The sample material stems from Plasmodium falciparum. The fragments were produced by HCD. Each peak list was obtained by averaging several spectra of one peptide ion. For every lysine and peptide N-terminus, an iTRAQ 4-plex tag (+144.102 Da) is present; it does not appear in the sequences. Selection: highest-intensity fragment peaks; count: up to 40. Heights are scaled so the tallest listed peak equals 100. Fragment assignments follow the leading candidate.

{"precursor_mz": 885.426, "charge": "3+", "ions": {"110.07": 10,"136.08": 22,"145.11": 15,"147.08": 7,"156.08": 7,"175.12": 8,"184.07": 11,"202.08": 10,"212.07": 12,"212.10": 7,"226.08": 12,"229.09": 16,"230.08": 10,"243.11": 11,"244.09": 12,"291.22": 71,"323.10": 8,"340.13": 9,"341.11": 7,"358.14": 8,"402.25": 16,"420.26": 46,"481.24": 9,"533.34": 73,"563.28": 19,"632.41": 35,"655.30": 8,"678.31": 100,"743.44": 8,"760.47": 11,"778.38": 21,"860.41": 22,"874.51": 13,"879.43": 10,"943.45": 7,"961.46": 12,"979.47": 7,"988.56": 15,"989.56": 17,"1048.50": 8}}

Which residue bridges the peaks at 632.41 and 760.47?
The gap amounts to 128.06; the matching residue is glutamine (Q) at residue mass 128.06.

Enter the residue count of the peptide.
Number of residues: 21.

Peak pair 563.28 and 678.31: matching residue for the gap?
The spacing of 115.03 matches aspartate (D), whose residue mass is 115.03.

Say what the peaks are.
291.22: y1
420.26: y2
533.34: y3
632.41: y4
760.47: y5
874.51: y6
988.56: y7
563.28: b4
678.31: b5
979.47: b8
402.25: y2-H2O
743.44: y5-NH3
860.41: b7-H2O
961.46: b8-H2O
1048.50: b9-H2O
879.43: precursor-H2O^3+
184.07: SN-H2O internal
202.08: SN internal
226.08: NE-H2O internal
229.09: NN internal
243.11: NQ internal
244.09: NE internal
340.13: NEN-H2O internal
358.14: NEN internal
145.11: cleaved tag
989.56: y7 isotope

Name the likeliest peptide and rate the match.
TSTEDVTTSNENNENNQVLEK (prob. 99%)

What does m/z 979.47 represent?
Peak m/z 979.47 -> b8: the first 8 residues (TSTEDVTT), charge 1+.

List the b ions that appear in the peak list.
b4, b5 and b8.

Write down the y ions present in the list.
y1, y2, y3, y4, y5, y6 and y7.